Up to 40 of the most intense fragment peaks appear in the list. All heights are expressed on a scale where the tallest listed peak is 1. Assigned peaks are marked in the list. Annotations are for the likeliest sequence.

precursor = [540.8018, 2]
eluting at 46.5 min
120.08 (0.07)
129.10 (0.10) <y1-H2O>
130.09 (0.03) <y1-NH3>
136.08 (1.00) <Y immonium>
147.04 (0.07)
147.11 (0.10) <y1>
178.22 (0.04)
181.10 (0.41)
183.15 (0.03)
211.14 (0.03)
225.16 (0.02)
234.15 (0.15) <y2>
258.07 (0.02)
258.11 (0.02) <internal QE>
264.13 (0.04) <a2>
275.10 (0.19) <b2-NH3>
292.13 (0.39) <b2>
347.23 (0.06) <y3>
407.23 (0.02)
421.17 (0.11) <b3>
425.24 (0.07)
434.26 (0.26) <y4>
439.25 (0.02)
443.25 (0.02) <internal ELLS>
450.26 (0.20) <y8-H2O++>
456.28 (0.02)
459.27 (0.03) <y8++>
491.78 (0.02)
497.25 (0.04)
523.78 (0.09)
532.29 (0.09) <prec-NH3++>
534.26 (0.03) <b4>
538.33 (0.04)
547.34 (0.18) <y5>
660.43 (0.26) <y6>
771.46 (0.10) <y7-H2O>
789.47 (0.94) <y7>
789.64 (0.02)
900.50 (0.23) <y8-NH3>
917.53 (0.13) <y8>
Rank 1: YQELLSISK, probability 99%
Modified residues: none | Molecular formula: C49H81N11O16 | Theoretical neutral mass: 1079.5863 Da | Precursor error: +2.6 ppm | Matched intensity: 82%

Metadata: Sample conditions: run type: standard; material: synthetic tryptic peptide pool. Precursors were fragmented using HCD; instrument: Orbitrap Fusion ETD. Source: synthetic peptides.